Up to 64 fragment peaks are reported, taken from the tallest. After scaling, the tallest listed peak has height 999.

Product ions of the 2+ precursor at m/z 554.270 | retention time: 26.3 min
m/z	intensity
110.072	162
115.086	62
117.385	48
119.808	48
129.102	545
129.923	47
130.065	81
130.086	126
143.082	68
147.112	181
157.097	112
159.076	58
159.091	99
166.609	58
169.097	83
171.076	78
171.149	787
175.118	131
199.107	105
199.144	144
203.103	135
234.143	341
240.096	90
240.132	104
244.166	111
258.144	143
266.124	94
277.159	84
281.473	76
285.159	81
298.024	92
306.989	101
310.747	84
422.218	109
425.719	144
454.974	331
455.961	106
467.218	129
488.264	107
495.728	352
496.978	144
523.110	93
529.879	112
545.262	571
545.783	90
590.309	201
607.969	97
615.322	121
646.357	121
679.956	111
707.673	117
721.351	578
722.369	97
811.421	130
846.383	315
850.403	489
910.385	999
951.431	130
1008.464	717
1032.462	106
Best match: VGTEMEQVSK (99%)
Chemical formula: C45H78N12O18S
Explained intensity: 43%
Cleavages seen: 7 of 9
Species: Homo sapiens
Residues the ladder does not order: E6-V8
Interpreted peaks:
110.072	162	?
115.086	62	?
117.385	48	?
119.808	48	?
129.102	545	a2
129.923	47	?
130.065	81	?
130.086	126	y1-NH3
143.082	68	?
147.112	181	y1
157.097	112	b2
159.076	58	GT internal
159.091	99	?
166.609	58	?
169.097	83	?
171.076	78	?
171.149	787	?
175.118	131	?
199.107	105	?
199.144	144	?
203.103	135	?
234.143	341	y2
240.096	90	?
240.132	104	b3-H2O
244.166	111	?
258.144	143	b3
266.124	94	?
277.159	84	?
281.473	76	?
285.159	81	?
298.024	92	?
306.989	101	?
310.747	84	?
422.218	109	?
425.719	144	?
454.974	331	?
455.961	106	?
467.218	129	y8-H2O^2
488.264	107	?
495.728	352	y9-H2O^2
496.978	144	?
523.110	93	?
529.879	112	?
545.262	571	precursor-H2O^2
545.783	90	?
590.309	201	y5
607.969	97	?
615.322	121	?
646.357	121	?
679.956	111	?
707.673	117	?
721.351	578	y6
722.369	97	?
811.421	130	?
846.383	315	?
850.403	489	y7
910.385	999	?
951.431	130	y8
1008.464	717	y9
1032.462	106	?

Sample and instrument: The sample was taken from Homo sapiens. The peptides result from digestion with trypsin. The fragments were produced by HCD.